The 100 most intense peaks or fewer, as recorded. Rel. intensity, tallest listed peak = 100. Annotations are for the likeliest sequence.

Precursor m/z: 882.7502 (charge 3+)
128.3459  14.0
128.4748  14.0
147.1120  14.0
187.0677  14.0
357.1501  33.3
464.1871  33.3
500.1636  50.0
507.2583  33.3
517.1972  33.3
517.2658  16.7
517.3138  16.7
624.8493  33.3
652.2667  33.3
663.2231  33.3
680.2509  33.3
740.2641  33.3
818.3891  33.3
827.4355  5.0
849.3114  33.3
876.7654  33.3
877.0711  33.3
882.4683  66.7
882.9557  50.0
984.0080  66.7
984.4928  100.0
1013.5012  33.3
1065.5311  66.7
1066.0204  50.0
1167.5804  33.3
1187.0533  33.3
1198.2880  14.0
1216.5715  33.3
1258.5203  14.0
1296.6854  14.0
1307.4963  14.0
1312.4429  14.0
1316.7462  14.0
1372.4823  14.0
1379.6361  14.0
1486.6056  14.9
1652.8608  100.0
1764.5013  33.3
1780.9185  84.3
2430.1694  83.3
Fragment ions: 517.2658 -> y4+, 1013.5012 -> y9+, 507.2583 -> y9++, 1296.6854 -> y12+, 1652.8608 -> y16+, 1780.9185 -> y17+, 984.0080 -> y18++, 1065.5311 -> y19++, 1187.0533 -> y21++, 2430.1694 -> y22+, 517.1972 -> b5+, 680.2509 -> b6+, 500.1636 -> b5-NH3+, 663.2231 -> b6-NH3+, 849.3114 -> b7-NH3+, 877.0711 -> precursor-NH3+++, 357.1501 -> internal QGGN
Proposed sequence: SEGENYWQGGNQLGISGSHKDQVR
Confidence: probable, 90%
Modifications: none; Molecular formula: C111H168N36O40; Theoretical neutral mass: 2645.2219 Da; Precursor error: +2.6 ppm; Explained intensity: 51%; Residues whose order the peaks leave open: S1-E2, E4-N5, G9-Q12, L13-I15, S16-K20, D21-R24

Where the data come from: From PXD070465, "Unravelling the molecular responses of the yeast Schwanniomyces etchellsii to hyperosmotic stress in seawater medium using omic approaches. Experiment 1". Digestion of the proteins employed trypsin. The spectra were recorded on TripleTOF 6600+.